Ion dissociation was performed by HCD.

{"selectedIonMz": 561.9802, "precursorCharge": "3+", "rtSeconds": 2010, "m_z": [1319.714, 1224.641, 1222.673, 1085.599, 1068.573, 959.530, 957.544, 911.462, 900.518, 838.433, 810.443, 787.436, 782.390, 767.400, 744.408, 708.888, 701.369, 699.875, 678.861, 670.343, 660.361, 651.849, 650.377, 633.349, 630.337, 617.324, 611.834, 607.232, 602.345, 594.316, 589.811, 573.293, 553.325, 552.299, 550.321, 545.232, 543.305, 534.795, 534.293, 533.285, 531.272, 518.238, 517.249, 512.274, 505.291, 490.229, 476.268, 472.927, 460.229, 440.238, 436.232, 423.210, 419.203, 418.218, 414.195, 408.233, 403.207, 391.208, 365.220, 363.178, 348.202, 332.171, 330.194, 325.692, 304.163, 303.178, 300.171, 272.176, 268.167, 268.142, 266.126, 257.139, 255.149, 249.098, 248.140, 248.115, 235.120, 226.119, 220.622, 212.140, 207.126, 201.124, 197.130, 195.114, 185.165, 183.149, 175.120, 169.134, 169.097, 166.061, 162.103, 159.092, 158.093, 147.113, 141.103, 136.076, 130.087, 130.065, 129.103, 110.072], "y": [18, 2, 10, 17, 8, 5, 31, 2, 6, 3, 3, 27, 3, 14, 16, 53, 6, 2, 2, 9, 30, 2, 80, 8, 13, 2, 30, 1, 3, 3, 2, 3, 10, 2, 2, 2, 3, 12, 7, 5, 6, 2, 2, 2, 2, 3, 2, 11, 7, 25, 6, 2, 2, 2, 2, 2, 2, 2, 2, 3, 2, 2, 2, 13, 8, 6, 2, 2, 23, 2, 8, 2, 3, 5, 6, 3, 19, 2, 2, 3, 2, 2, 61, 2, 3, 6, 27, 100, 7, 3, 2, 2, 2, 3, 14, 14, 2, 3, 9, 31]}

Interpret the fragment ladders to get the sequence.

The precursor has m/z 561.9802 and charge 3+, which gives a neutral mass of 1682.919 Da.

The y ions, taken from the C-terminus, build up from water plus a proton (19.018):
y1 175.120: +156.102 = R
y2 303.178: +128.058 = Q
y3 440.238: +137.060 = H
y4 553.325: +113.087 = L/I
y5 650.377: +97.052 = P
y6 787.436: +137.059 = H
y7 900.518: +113.082 = L/I
y8 957.544: +57.026 = G
y9 1085.599: +128.055 = Q
y10 1222.673: +137.074 = H
y11 1319.714: +97.041 = P
From the last y ion up to MH+: 364.21 = a stretch of undetermined residues

b fragments, read from the N-terminus, starting with one proton (1.007):
b2 197.130: +196.123 = a gap, perhaps P + V
b3 268.167: +71.037 = A
b4 365.220: +97.053 = P

Reading, N- to C-terminus: <gap 196.123>APPHQGLHPLHQR (unresolved stretches are given as masses). L is written for L/I.

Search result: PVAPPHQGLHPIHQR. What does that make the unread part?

The gap of 196.123 is PV, calculated 196.121.
The peptide's calculated mass is 1682.912 Da.

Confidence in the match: 0.99
Peak annotations: 110.07 is Imm-H | 141.10 is internal AP-CO | 158.09 is y1-NH3 | 169.10 is internal AP | 169.13 is a2 | 175.12 is y1 | 195.11 is internal PP | 197.13 is b2 | 207.13 is internal PH-CO | 220.62 is y3(2+) | 235.12 is internal PH | 266.13 is internal HQ | 268.17 is b3 | 300.17 is b6(2+) | 303.18 is y2 | 325.69 is y5(2+) | 332.17 is internal PPH | 348.20 is internal LHP | 363.18 is internal PHQ | 365.22 is b4 | 423.21 is y3-NH3 | 436.23 is internal HQGL | 440.24 is y3 | 460.23 is internal PPHQ | 472.93 is y12(3+) | 533.29 is internal PHQGL | 534.80 is y9-NH3(2+) | 543.31 is y9(2+) | 553.33 is y4 | 611.83 is y10(2+) | 630.34 is internal PPHQGL | 633.35 is y5-NH3 | 650.38 is y5 | 651.85 is y11-NH3(2+) | 660.36 is y11(2+) | 670.34 is internal PHQGLH | 708.89 is y12(2+) | 744.41 is y13(2+) | 787.44 is y6 | 900.52 is y7 | 957.54 is y8 | 1068.57 is y9-NH3 | 1085.60 is y9 | 1222.67 is y10 | 1319.71 is y11